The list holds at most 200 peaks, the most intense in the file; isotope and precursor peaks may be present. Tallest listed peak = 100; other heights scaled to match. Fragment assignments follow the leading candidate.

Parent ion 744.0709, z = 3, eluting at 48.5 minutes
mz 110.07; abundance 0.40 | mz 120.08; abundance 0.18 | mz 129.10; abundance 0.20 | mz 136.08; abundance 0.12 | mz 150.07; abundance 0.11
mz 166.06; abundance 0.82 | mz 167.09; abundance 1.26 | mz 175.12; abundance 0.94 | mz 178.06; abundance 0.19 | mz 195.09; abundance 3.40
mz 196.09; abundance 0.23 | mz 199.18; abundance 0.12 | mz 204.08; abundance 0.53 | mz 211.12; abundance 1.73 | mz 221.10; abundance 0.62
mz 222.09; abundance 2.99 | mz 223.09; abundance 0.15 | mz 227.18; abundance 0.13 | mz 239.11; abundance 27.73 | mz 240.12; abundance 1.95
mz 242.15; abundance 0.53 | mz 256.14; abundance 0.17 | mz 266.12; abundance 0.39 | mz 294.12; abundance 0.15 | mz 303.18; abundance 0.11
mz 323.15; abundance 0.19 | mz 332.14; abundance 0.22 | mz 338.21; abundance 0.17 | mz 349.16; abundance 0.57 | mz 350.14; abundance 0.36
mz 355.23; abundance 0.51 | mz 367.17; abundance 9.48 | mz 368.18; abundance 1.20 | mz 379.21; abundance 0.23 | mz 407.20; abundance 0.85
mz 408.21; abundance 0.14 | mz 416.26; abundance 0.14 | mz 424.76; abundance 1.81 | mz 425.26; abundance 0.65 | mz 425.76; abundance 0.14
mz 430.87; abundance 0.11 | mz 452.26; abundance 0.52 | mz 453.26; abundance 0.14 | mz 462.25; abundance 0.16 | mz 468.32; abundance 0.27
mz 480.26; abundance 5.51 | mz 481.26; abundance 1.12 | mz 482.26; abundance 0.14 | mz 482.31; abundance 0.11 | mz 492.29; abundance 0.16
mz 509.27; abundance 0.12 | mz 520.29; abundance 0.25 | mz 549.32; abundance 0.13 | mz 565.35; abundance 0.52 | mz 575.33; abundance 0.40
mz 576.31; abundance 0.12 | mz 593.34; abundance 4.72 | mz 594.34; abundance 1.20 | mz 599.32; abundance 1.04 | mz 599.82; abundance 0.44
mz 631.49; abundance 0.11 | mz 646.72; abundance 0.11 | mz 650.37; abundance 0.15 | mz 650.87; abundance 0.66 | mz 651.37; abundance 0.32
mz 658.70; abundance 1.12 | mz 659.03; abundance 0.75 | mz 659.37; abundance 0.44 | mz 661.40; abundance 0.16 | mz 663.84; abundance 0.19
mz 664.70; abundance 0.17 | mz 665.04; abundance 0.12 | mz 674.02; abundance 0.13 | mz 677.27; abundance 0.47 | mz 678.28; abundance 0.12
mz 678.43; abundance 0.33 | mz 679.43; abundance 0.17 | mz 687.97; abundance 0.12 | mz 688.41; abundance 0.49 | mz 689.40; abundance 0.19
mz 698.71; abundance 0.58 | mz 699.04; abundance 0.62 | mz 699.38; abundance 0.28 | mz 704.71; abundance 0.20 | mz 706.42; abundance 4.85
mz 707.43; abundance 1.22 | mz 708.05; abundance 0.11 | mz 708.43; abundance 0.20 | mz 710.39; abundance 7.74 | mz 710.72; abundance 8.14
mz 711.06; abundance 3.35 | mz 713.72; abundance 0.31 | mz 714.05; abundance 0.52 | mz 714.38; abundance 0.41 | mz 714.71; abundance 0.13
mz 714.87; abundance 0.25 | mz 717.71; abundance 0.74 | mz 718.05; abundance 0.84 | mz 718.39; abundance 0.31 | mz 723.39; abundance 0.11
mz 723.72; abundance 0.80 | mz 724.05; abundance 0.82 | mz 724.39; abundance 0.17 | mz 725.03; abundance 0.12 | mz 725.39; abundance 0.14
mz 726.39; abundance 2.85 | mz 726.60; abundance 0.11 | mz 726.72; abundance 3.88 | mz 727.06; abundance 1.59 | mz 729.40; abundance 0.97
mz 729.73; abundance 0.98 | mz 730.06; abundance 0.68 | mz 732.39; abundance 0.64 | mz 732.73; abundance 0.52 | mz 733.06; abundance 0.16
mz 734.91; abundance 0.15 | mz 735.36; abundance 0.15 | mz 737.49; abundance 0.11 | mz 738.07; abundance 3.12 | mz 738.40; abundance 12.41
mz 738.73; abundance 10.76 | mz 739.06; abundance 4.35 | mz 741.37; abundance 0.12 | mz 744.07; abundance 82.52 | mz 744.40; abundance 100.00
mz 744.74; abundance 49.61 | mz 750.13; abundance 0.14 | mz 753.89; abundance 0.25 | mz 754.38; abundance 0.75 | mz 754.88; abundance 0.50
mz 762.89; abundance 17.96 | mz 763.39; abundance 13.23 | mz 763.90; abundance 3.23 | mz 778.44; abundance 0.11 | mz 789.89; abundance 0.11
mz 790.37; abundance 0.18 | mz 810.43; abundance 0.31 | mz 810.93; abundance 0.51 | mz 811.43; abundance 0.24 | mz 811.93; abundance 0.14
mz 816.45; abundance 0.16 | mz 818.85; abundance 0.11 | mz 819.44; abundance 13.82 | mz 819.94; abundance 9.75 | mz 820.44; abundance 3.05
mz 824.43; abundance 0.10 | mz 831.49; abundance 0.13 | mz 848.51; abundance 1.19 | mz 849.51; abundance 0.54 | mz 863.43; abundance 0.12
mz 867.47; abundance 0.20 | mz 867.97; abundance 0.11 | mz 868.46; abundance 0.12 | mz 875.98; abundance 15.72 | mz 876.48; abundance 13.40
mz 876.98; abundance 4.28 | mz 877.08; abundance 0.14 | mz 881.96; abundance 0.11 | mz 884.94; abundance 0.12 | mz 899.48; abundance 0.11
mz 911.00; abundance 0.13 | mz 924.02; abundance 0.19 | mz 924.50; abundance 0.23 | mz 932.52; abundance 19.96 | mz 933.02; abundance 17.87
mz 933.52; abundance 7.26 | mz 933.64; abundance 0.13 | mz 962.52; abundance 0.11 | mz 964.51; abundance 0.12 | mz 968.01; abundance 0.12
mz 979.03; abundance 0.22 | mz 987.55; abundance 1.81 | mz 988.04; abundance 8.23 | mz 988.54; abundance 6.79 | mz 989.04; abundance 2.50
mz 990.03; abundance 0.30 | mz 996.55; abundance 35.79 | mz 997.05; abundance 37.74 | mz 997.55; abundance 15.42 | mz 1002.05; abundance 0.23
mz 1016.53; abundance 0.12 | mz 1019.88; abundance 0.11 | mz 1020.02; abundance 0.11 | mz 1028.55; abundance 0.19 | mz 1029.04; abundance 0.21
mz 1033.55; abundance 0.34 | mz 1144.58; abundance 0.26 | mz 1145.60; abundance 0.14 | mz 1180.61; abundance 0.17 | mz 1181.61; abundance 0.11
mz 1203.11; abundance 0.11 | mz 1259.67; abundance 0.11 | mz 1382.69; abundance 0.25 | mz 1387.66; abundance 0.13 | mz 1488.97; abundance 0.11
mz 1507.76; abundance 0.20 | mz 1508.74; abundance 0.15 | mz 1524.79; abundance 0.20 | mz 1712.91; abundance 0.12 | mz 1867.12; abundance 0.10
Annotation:
  175.12 y1+ +R
  303.18 y2+ +Q
  416.26 y3+ +L
  848.51 y6+ +YLR
  424.76 y6++
  599.32 y9++ +FSD
  663.84 y10++ +E
  1524.79 y12+ +PT
  762.89 y12++
  819.44 y13++ +L
  875.98 y14++ +L
  932.52 y15++ +L
  996.55 y16++ +Q
  664.70 y16+++
  710.39 y17+++ +H
  239.11 b2+ +TH
  367.17 b3+ +Q
  480.26 b4+ +L
  593.34 b5+ +L
  706.42 b6+ +L
  1382.69 b12+
  964.51 b16++
  1028.55 b17++ +Q
  1180.61 y9-NH3+
  1507.76 y12-NH3+
  753.89 y12-H2O++
  754.38 y12-NH3++
  810.43 y13-H2O++
  810.93 y13-NH3++
  867.47 y14-NH3++
  924.02 y15-NH3++
  987.55 y16-H2O++
  988.04 y16-NH3++
  221.10 b2-H2O+
  349.16 b3-H2O+
  350.14 b3-NH3+
  462.25 b4-H2O+
  575.33 b5-H2O+
  576.31 b5-NH3+
  688.41 b6-H2O+
  689.40 b6-NH3+
  1016.53 b9-NH3+
  1020.02 b17-NH3++
  211.12 a2+
  452.26 a4+
  565.35 a5+
  678.43 a6+
  738.07 precursor-H2O+++
  738.40 precursor-NH3+++
  744.07 precursor+++
  199.18 internal LL-CO
  227.18 internal LL
  242.15 internal QL
  266.12 internal HQ
  355.23 internal QLL
  379.21 internal HQL
  468.32 internal QLLL
  492.29 internal HQLL
  677.27 internal PTEFSD
  110.07 imm H
  120.08 imm F
  136.08 imm Y
  240.12 b2+ M+1
  368.18 b3+ M+1
  425.26 y6++ M+1
  425.76 y6++ M+2
  453.26 a4+ M+1
  481.26 b4+ M+1
  482.26 b4+ M+2
  594.34 b5+ M+1
  599.82 y9++ M+1
  665.04 y16+++ M+1
  679.43 a6+ M+1
  707.43 b6+ M+1
  708.43 b6+ M+2
  710.72 y17+++ M+1
  711.06 y17+++ M+2
  738.73 precursor-NH3+++ M+1
  739.06 precursor-NH3+++ M+2
  744.40 precursor+++ M+1
  744.74 precursor+++ M+2
  754.88 y12-NH3++ M+1
  763.39 y12++ M+1
  763.90 y12++ M+2
  811.43 y13-NH3++ M+1
  811.93 y13-NH3++ M+2
  819.94 y13++ M+1
  820.44 y13++ M+2
  849.51 y6+ M+1
  867.97 y14-NH3++ M+1
  876.48 y14++ M+1
  876.98 y14++ M+2
  933.02 y15++ M+1
  933.52 y15++ M+2
  988.54 y16-NH3++ M+1
  989.04 y16-NH3++ M+2
  997.05 y16++ M+1
  997.55 y16++ M+2
  1181.61 y9-NH3+ M+1
Peptide matches:
#1 THQLLLPTEFSDYLRLQR (near certain)
PTMs: none; Chemical formula: C101H160N28O29; Monoisotopic mass: 2229.1906 Da; Precursor mass error: +0.1 ppm; Bond coverage: 12 of 17; Measured neutral mass: 2229.191 Da

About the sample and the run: Acquired with HCD fragmentation. The peptides are synthetic standards.